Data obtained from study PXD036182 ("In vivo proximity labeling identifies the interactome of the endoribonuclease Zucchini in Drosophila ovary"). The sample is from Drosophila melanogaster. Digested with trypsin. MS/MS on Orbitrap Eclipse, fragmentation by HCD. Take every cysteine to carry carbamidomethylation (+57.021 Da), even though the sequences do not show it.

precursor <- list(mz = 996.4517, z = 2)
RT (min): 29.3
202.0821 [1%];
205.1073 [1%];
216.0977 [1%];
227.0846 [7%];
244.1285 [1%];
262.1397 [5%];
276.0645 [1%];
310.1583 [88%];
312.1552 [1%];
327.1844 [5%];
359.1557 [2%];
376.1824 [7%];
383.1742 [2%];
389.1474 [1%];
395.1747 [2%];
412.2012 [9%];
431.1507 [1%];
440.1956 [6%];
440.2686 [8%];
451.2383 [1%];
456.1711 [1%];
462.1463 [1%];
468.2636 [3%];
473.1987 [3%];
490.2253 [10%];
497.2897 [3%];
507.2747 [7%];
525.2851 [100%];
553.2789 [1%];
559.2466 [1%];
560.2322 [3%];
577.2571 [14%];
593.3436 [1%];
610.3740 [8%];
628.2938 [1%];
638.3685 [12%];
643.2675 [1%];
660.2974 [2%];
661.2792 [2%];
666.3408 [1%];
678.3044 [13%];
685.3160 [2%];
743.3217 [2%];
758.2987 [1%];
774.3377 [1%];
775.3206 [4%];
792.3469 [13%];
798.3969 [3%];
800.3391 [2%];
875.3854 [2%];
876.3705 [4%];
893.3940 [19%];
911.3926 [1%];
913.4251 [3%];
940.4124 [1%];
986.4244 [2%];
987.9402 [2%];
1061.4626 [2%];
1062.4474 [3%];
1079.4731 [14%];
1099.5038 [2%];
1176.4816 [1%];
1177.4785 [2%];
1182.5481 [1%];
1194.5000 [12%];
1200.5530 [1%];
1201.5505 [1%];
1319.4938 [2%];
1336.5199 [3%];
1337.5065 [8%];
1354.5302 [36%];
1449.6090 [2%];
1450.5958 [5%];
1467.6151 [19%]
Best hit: LGK[Biotin]ICDWTNTSNNDK
Est. probability: 90%
Modified residues: biotinylation on K3
Calculated monoisotopic mass: 1990.8877 Da
Intensity explained: 76%
Backbone bonds with an ion: 12 of 14
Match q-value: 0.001
Protein match: Eukaryotic translation initiation factor 3 subunit D-1 (eIF3d1, Q9VCK0)
Protein positions: 49-63
Neutral mass: 1990.889 Da
Order taken from the database: L1-G2, D14-K15
Assigned peaks: {"y2": 262.1397, "y3": 376.1824, "y4": 490.2253, "y5": 577.2571, "y6": 678.3044, "y7": 792.3469, "y8": 893.3940, "y9": 1079.4731, "y10": 1194.5000, "y11": 1354.5302, "y12": 1467.6151, "y13 2+": 911.3926, "b3": 525.2851, "b4": 638.3685, "b5": 798.3969, "b6": 913.4251, "b7": 1099.5038, "b8": 1200.5530, "y2-H2O": 244.1285, "y3-NH3": 359.1557, "y4-NH3": 473.1987, "y5-H2O": 559.2466, "y5-NH3": 560.2322, "y6-H2O": 660.2974, "y6-NH3": 661.2792, "y7-H2O": 774.3377, "y7-NH3": 775.3206, "y8-H2O": 875.3854, "y8-NH3": 876.3705, "y9-H2O": 1061.4626, "y9-NH3": 1062.4474, "y10-H2O": 1176.4816, "y10-NH3": 1177.4785, "y11-H2O": 1336.5199, "y11-NH3": 1337.5065, "y12-H2O": 1449.6090, "y12-NH3": 1450.5958, "b3-H2O": 507.2747, "b8-H2O": 1182.5481, "b11-NH3 2+": 743.3217, "a3": 497.2897, "a4": 610.3740, "precursor-NH3 2+": 987.9402, "int. SN": 202.0821, "int. TN": 216.0977, "int. CD": 276.0645, "int. ICD": 389.1474, "int. GK[Biotin]": 412.2012, "int. SNND": 431.1507, "int. K[Biotin]I-CO": 440.2686, "int. CDW": 462.1463, "int. K[Biotin]I": 468.2636, "int. K[Biotin]IC": 628.2938, "int. GK[Biotin]IC": 685.3160, "b8 13C": 1201.5505}